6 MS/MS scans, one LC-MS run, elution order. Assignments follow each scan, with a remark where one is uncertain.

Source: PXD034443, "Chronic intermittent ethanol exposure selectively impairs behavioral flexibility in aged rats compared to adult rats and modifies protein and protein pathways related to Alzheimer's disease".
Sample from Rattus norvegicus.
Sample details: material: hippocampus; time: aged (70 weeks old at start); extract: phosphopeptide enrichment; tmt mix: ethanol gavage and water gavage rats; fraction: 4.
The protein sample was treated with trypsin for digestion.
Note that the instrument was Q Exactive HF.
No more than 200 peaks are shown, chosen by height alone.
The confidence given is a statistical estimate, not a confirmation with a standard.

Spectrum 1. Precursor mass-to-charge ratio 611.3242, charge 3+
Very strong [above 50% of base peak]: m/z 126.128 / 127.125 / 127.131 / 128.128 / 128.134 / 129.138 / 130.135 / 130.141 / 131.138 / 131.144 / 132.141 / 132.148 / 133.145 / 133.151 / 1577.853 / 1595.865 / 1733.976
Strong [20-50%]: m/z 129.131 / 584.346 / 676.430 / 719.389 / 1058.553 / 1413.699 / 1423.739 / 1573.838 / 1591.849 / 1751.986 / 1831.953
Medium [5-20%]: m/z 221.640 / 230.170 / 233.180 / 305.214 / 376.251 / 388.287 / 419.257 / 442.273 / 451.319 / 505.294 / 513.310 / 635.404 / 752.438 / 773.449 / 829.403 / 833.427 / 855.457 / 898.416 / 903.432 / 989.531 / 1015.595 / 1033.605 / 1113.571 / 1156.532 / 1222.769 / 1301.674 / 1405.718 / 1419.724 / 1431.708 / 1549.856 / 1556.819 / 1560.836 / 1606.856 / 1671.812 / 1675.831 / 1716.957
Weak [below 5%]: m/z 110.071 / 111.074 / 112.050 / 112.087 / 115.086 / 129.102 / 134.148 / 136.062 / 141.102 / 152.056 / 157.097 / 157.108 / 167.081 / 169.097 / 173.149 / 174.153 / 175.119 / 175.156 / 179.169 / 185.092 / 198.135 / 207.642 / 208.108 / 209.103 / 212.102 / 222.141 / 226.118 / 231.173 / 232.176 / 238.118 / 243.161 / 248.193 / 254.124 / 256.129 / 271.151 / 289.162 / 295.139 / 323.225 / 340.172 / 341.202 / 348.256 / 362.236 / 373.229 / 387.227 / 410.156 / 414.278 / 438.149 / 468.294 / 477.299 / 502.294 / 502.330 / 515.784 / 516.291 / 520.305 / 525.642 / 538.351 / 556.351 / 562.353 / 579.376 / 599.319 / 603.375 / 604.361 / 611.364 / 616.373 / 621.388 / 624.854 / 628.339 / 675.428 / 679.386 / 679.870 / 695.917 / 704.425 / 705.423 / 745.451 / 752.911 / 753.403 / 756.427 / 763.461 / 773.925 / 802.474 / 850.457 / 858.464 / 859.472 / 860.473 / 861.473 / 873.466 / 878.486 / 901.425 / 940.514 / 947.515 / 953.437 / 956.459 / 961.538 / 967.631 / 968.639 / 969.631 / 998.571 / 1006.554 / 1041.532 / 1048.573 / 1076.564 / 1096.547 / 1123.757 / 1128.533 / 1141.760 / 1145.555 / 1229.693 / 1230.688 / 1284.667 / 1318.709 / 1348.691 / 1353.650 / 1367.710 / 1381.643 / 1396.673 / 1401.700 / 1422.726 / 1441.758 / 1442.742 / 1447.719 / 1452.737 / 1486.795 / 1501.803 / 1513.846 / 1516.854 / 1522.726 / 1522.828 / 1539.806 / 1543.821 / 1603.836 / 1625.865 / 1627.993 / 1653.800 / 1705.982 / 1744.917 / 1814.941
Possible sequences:
1) [TMTpro]-AEVDNRS[Phospho]PQK[TMTpro] (very high)
Modified residues: a TMTpro tag on the N-terminus, phosphorylation on S7 and a TMTpro tag on K10; Chemical formula: C62[13C]14H129N18[15N]4O27P; Calculated mass: 1830.9486 Da
Peak labels:
112.09  immonium R-NH3
126.13  tag reporter
127.13  tag reporter
127.13  tag reporter
128.13  tag reporter
128.13  tag reporter
129.13  tag reporter
129.14  tag reporter
130.14  tag reporter
130.14  tag reporter
131.14  tag reporter
131.14  tag reporter
132.14  tag reporter
132.15  tag reporter
133.15  tag reporter
133.15  tag reporter
134.15  tag reporter
305.21  intact tag
348.26  a1
373.23  y4-H3PO4^2
376.25  b1
438.15  internal-NRS[Phospho]
451.32  y1
477.30  a2
505.29  b2
562.35  y2-NH3
579.38  y2
604.36  b3
676.43  y3
679.87  y9-H3PO4^2
719.39  b4
745.45  y4-H3PO4
833.43  b5
961.54  a6
989.53  b6
1015.60  y6-H3PO4
1058.55  b7-H3PO4
1096.55  y6-NH3
1113.57  y6
1128.53  a7
1156.53  b7
1229.69  y8-H3PO4
1230.69  y8-H3PO4 isotope
1353.65  a9
1381.64  b9
1831.95  prec

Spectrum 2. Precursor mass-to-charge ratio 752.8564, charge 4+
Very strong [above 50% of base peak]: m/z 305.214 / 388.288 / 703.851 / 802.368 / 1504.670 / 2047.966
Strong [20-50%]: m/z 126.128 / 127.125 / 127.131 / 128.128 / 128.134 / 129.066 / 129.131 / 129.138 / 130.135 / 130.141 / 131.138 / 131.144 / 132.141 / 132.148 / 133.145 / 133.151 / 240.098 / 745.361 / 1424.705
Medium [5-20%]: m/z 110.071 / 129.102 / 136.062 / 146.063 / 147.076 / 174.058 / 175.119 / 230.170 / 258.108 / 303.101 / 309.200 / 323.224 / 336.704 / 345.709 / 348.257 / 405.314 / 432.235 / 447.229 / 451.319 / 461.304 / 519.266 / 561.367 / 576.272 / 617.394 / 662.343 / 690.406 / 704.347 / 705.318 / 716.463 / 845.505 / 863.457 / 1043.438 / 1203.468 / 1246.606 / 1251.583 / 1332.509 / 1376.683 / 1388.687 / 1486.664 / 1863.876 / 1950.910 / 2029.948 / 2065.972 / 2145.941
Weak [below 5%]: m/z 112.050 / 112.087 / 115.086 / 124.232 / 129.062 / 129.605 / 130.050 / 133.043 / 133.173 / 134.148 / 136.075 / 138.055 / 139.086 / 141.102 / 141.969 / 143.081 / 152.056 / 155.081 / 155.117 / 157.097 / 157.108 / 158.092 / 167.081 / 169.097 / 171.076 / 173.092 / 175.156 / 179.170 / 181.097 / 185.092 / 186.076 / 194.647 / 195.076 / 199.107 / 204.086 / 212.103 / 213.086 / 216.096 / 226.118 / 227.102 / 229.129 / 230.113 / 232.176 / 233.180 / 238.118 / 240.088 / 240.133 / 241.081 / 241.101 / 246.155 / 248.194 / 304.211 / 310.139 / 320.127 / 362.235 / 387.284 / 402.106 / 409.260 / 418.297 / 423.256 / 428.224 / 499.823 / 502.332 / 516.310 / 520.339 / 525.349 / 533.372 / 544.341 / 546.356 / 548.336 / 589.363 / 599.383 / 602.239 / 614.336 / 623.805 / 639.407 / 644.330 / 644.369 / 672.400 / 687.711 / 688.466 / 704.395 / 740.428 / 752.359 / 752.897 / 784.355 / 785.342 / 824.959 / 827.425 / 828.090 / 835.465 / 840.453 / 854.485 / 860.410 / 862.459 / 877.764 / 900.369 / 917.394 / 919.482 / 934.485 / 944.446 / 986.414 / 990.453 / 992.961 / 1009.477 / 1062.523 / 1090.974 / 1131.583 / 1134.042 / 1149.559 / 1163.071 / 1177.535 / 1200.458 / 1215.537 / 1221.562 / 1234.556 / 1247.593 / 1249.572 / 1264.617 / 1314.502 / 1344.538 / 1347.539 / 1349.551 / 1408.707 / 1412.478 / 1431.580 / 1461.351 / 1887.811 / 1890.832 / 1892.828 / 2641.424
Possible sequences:
1) [Acetyl]-MEQK[TMTpro]PSK[TMTpro]VEC[Carbamidomethyl]GS[Phospho]DPEENSAR (very high)
Modified residues: acetylation on the N-terminus, a TMTpro tag on K4, a TMTpro tag on K7, carbamidomethylation on C10 and phosphorylation on S12; Chemical formula: C108[13C]14H201N30[15N]4O47PS2; Calculated mass: 3007.3913 Da
Peak labels:
112.09  immonium R-NH3
126.13  tag reporter
127.13  tag reporter
127.13  tag reporter
128.13  tag reporter
128.13  tag reporter
129.13  tag reporter
129.14  tag reporter
130.14  tag reporter
130.14  tag reporter
131.14  tag reporter
131.14  tag reporter
132.14  tag reporter
132.15  tag reporter
133.04  immonium C(cam)
133.15  tag reporter
133.15  tag reporter
134.15  tag reporter
146.06  a1
157.11  y1-H2O
158.09  y1-NH3
174.06  b1
175.12  y1
229.13  y2-NH3
246.16  y2
303.10  b2
305.21  intact tag
432.24  b4^2
447.23  y4
576.27  y5
599.38  internal-K[TMTpro]PS-H2O
602.24  y11-H3PO4^2
617.39  internal-K[TMTpro]PS
672.40  internal-EQK[TMTpro]-H2O
690.41  internal-EQK[TMTpro]
705.32  y6
716.46  internal-PSK[TMTpro]V
740.43  b7^2
784.36  y7-H2O
785.34  y7-NH3
802.37  y7
835.47  a4
845.51  internal-PSK[TMTpro]VE
854.49  b9^2
863.46  b4
900.37  y8-NH3
917.39  y8
986.41  y9-H3PO4
1043.44  y10-H3PO4
1203.47  y11-H3PO4
1332.51  y12-H3PO4
1412.48  y12-H2O
1431.58  y13-H3PO4
1863.88  y14-H3PO4
1950.91  y15-H3PO4
2047.97  y16-H3PO4
2145.94  y16

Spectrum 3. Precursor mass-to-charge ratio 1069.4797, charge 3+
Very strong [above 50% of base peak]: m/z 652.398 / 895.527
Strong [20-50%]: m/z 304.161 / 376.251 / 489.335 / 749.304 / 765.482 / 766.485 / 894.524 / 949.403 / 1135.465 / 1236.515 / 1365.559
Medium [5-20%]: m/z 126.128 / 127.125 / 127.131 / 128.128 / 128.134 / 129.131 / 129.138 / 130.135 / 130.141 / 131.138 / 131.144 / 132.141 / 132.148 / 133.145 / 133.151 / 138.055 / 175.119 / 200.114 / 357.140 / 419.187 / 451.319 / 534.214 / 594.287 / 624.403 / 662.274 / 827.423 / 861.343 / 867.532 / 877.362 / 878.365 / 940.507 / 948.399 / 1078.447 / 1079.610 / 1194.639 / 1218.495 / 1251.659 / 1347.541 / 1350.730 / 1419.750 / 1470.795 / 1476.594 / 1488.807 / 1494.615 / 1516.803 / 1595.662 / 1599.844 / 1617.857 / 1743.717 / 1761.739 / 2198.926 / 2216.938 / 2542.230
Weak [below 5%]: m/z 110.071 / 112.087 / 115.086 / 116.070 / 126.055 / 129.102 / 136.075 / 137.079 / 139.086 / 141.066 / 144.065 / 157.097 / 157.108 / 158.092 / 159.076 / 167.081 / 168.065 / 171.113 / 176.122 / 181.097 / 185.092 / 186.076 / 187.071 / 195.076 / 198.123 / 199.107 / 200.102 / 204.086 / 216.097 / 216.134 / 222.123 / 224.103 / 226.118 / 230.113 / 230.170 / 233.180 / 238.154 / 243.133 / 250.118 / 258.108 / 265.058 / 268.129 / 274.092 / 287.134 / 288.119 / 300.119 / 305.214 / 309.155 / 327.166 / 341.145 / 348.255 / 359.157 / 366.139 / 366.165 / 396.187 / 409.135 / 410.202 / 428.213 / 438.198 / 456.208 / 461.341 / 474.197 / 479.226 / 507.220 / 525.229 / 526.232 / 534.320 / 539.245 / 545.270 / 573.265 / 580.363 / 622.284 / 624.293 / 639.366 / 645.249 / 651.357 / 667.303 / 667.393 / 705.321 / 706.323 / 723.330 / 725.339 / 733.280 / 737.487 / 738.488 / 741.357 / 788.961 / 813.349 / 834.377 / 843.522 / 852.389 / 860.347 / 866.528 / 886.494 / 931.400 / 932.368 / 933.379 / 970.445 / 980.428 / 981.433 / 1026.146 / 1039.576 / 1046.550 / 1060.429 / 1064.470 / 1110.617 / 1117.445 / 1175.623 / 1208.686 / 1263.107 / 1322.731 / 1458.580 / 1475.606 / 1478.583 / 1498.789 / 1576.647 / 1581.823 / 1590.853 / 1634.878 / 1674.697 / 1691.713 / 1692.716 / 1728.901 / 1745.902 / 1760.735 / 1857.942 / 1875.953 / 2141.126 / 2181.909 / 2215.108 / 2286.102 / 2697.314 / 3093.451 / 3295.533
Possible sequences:
1) [TMTpro]-ALYLEPS[Phospho]DGVSPTQETGEAQSQDDER (low)
2) [TMTpro]-ALYLEPSDGVS[Phospho]PTQETGEAQSQDDER (very low)
3) [TMTpro]-ALYLEPSDGVSPT[Phospho]QETGEAQSQDDER (very low)
4) [TMTpro]-ALYLEPSDGVSPTQET[Phospho]GEAQSQDDER (very low)
Too few site-determining ions to place the modification firmly.
Peak labels for the first candidate:
112.09  immonium R-NH3
126.13  tag reporter
127.13  tag reporter
127.13  tag reporter
128.13  tag reporter
128.13  tag reporter
129.13  tag reporter
129.14  tag reporter
130.14  tag reporter
130.14  tag reporter
131.14  tag reporter
131.14  tag reporter
132.14  tag reporter
132.15  tag reporter
133.15  tag reporter
133.15  tag reporter
136.08  immonium Y
137.08  immonium Y isotope
157.11  y1-H2O
158.09  y1-NH3
175.12  y1
176.12  y1 isotope
258.11  internal-GEA
287.13  y2-NH3
288.12  internal-ETG
304.16  y2
305.21  intact tag
309.16  internal-PTQ-H2O
327.17  internal-PTQ
341.15  internal-TQE-H2O
348.26  a1
359.16  internal-TQE
376.25  b1
419.19  y3
456.21  internal-PTQE
461.34  a2
489.34  b2
534.21  y4
624.40  a3
645.25  y5-NH3
652.40  b3
662.27  y5
737.49  a4
749.30  y6
765.48  b4
866.53  a5
877.36  y7
894.52  b5
948.40  y8
1117.45  y10-NH3
1175.62  b8-H3PO4
1218.50  y11-NH3

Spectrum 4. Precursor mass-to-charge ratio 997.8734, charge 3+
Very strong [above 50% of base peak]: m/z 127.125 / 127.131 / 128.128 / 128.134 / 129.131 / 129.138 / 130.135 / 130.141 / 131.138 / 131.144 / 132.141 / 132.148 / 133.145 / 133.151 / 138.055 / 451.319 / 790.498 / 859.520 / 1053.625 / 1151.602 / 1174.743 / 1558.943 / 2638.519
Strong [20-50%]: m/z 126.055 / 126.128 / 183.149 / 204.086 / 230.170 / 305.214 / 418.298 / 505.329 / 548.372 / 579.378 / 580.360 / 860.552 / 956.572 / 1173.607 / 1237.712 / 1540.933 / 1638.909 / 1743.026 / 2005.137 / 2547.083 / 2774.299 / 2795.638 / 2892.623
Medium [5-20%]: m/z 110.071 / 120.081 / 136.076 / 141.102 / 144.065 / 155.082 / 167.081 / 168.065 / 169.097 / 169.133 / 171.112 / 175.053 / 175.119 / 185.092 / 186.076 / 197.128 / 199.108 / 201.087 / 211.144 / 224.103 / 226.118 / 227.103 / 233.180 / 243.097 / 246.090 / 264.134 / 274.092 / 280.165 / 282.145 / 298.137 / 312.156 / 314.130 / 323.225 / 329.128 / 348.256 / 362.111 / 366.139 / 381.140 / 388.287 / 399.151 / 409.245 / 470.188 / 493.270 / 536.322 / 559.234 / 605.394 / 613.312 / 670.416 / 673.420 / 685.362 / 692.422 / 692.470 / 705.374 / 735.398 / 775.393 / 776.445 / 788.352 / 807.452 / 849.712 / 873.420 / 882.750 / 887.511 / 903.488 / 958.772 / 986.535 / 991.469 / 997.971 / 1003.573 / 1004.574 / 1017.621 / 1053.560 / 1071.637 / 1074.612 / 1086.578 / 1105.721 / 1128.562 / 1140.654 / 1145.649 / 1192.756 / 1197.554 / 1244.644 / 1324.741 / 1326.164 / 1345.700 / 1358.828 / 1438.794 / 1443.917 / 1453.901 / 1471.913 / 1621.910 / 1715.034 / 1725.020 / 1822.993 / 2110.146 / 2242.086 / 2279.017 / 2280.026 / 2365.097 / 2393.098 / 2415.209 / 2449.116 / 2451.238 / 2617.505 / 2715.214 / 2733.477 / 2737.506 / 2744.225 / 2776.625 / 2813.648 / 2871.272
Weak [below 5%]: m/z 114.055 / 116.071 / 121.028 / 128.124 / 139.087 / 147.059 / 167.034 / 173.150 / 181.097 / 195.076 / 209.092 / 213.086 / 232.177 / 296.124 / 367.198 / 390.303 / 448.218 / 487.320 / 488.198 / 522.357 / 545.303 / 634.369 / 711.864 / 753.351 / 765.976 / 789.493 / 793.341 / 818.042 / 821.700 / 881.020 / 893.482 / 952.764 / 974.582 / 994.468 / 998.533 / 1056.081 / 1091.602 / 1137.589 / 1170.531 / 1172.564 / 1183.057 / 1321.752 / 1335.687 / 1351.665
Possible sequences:
1) [TMTpro]-LSPAK[TMTpro]S[Phospho]PSLSPSPPS[Phospho]PIEK[TMTpro] (high)
2) [TMTpro]-LSPAK[TMTpro]SPS[Phospho]LSPSPPS[Phospho]PIEK[TMTpro] (very low)
Too few site-determining ions to place the modification firmly.
Modified residues: a TMTpro tag on the N-terminus, a TMTpro tag on K5, phosphorylation on S6, phosphorylation on S15 and a TMTpro tag on K19; Chemical formula: C110[13C]21H220N24[15N]6O43P2; Calculated mass: 2990.5952 Da
Peak labels for the first candidate:
126.13  tag reporter
127.13  tag reporter
127.13  tag reporter
128.12  tag reporter
128.13  tag reporter
128.13  tag reporter
129.13  tag reporter
129.14  tag reporter
130.14  tag reporter
130.14  tag reporter
131.14  tag reporter
131.14  tag reporter
132.14  tag reporter
132.15  tag reporter
133.15  tag reporter
133.15  tag reporter
264.13  internal-PSP-H2O
282.15  internal-PSP
305.21  intact tag
362.11  internal-PPS[Phospho]
390.30  a1
418.30  b1
451.32  y1
487.32  b2-H2O
505.33  b2
580.36  y2
673.42  b4
711.86  y10^2
776.45  b9-H2O^2
790.50  y4
859.52  y5-H3PO4
956.57  y6-H3PO4
1053.63  y7-H3PO4
1105.72  b5
1140.65  y8-H3PO4
1151.60  y7
1174.74  b6-H3PO4
1237.71  y9-H3PO4
1324.74  y10-H3PO4
1335.69  y9
1358.83  b8-H3PO4
1438.79  b8-H2O
1471.91  b9-H3PO4
1558.94  b10-H3PO4
1621.91  y13-H3PO4
1638.91  b10-H2O
1743.03  b12-H3PO4
1822.99  b12-H2O

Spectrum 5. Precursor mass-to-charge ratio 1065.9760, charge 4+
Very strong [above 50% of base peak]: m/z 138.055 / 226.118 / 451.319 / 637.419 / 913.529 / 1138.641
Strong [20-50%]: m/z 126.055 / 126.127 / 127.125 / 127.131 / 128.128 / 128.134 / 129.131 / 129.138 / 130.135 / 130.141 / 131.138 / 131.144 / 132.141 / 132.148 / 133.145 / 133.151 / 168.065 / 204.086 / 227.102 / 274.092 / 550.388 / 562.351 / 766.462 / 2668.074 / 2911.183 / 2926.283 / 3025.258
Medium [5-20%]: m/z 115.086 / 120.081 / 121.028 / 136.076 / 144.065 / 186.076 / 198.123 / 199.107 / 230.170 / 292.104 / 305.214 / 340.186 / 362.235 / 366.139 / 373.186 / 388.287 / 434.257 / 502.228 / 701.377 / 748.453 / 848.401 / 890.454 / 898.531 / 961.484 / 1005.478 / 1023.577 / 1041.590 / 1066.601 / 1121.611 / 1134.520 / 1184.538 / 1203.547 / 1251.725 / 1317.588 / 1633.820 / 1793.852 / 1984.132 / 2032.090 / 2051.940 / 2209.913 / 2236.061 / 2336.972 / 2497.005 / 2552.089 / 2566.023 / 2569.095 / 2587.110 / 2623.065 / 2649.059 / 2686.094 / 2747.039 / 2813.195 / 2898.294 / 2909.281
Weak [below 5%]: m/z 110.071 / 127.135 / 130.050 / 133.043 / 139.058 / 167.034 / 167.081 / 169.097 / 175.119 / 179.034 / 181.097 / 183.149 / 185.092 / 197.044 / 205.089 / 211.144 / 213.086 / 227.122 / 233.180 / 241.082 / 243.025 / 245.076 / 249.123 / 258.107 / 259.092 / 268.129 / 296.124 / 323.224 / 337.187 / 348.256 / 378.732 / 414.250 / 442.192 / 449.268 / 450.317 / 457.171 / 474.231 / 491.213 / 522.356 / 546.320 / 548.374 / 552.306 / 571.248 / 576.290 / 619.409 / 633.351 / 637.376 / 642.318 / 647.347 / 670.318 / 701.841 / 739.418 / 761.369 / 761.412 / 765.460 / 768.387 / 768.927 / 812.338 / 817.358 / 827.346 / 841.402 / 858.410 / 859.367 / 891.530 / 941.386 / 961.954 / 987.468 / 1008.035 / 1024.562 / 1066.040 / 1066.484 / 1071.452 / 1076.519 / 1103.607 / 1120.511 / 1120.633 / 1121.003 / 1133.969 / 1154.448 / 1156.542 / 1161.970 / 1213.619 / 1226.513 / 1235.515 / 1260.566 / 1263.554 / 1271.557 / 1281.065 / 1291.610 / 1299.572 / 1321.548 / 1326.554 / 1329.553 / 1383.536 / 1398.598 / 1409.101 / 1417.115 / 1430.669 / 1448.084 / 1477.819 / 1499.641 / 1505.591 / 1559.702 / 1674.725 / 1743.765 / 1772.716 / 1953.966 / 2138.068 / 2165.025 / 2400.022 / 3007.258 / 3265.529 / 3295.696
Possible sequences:
1) [TMTpro]-GPSSQEDES[Phospho]GGIEDS[Phospho]PDRGAC[Carbamidomethyl]STPELPQFESVK[TMTpro] (moderate)
2) [TMTpro]-GPSSQEDES[Phospho]GGIEDSPDRGAC[Carbamidomethyl]ST[Phospho]PELPQFESVK[TMTpro] (very low)
3) [TMTpro]-GPSSQEDES[Phospho]GGIEDSPDRGAC[Carbamidomethyl]S[Phospho]TPELPQFESVK[TMTpro] (very low)
Too few site-determining ions to place the modification firmly.
Peak labels for the first candidate:
120.08  immonium F
126.13  tag reporter
127.13  tag reporter
127.13  tag reporter
127.14  tag reporter
128.13  tag reporter
128.13  tag reporter
129.13  tag reporter
129.14  tag reporter
130.14  tag reporter
130.14  tag reporter
131.14  tag reporter
131.14  tag reporter
132.14  tag reporter
132.15  tag reporter
133.04  immonium C(cam)
133.15  tag reporter
133.15  tag reporter
167.08  internal-PS-H2O
181.10  internal-TP-H2O
183.15  internal-LP-CO
185.09  internal-PS
198.12  internal-PQ-CO
199.11  internal-TP
211.14  internal-LP
213.09  internal-PD
226.12  internal-PQ
227.10  internal-PE
227.12  internal-PQ isotope
245.08  internal-ED
258.11  internal-QE
305.21  intact tag
340.19  internal-PEL
362.24  b1
373.19  internal-PQF
451.32  y1
502.23  internal-PQFE
546.32  b3
550.39  y2
619.41  y3-H2O
633.35  b4
637.42  y3
739.42  y10^2
748.45  y4-H2O
761.41  b5
766.46  y4
890.45  b6
913.53  y5
987.47  y24^3
1005.48  b7
1023.58  y6-H2O
1024.56  y6-NH3
1041.59  y6
1120.63  y7-H2O
1121.61  y7-NH3
1133.97  b19-H3PO4^2
1134.52  b8
1138.64  y7
1154.45  b18^2
1203.55  b9-H3PO4
1251.73  y8
1260.57  b10-H3PO4
1317.59  b11-H3PO4
1383.54  b23-H2O^2
1430.67  b12-H3PO4
1477.82  y10
1505.59  b25^2
1559.70  b13-H3PO4
1674.73  b14-H3PO4
1772.72  b14
2209.91  b18-H3PO4
2686.09  b23-H3PO4
3025.26  b26-H3PO4

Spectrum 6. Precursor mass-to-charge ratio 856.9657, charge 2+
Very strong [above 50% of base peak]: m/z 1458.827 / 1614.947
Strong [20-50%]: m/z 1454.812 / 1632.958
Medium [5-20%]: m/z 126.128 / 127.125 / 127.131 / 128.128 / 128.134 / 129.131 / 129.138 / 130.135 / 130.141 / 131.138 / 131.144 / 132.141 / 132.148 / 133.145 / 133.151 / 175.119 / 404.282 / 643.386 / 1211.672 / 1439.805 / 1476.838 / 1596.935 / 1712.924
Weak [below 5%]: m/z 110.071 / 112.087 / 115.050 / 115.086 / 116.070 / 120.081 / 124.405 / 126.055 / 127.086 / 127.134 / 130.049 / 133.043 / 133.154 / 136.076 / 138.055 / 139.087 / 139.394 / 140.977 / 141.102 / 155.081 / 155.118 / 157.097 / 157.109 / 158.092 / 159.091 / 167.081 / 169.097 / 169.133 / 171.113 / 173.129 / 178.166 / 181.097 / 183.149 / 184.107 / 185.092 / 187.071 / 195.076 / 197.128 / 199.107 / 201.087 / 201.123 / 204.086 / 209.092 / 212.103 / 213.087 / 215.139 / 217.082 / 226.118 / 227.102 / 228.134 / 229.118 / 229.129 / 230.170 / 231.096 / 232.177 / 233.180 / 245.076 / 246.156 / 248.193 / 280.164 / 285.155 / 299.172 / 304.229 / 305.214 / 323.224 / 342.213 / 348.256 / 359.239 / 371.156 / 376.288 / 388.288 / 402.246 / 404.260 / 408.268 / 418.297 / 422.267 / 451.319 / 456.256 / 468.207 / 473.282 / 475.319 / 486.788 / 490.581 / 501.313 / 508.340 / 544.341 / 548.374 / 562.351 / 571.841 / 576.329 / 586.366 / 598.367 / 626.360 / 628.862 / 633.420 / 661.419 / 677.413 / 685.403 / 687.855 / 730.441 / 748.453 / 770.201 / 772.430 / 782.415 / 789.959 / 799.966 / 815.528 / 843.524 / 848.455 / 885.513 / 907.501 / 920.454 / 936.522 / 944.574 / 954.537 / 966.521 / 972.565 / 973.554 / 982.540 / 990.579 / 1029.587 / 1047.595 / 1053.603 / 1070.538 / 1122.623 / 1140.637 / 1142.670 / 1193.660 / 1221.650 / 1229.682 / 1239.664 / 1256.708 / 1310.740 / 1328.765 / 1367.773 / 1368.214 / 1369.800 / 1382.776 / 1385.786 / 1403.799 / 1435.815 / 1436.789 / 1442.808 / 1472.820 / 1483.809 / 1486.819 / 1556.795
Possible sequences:
1) [TMTpro]-VASVS[Phospho]LEGLNLAR (very high)
Modified residues: a TMTpro tag on the N-terminus and phosphorylation on S5; Chemical formula: C65[13C]7H127N18[15N]2O25P; Calculated mass: 1711.9194 Da
Peak labels:
112.09  immonium R-NH3
126.13  tag reporter
127.13  tag reporter
127.13  tag reporter
127.13  tag reporter
128.13  tag reporter
128.13  tag reporter
129.13  tag reporter
129.14  tag reporter
130.14  tag reporter
130.14  tag reporter
131.14  tag reporter
131.14  tag reporter
132.14  tag reporter
132.15  tag reporter
133.15  tag reporter
133.15  tag reporter
133.15  tag reporter
157.11  y1-H2O
158.09  y1-NH3
175.12  y1
229.13  y2-NH3
246.16  y2
285.16  internal-GLN
299.17  internal-NLA
305.21  intact tag
342.21  y3-NH3
359.24  y3
376.29  a1
404.28  b1
456.26  y4-NH3
473.28  y4
475.32  b2
544.34  b3-H2O
562.35  b3
586.37  y5
626.36  y6-NH3
633.42  a4
643.39  y6
661.42  b4
730.44  b5-H3PO4
772.43  y7
843.52  b6-H3PO4
848.46  prec-NH3^2
885.51  y8
954.54  y9-H3PO4
972.57  b7-H3PO4
1029.59  b8-H3PO4
1053.60  y10-H3PO4
1070.54  b7
1140.64  y11-H3PO4
1142.67  b9-H3PO4
1211.67  y12-H3PO4
1256.71  b10-H3PO4
1369.80  b11-H3PO4
1712.92  prec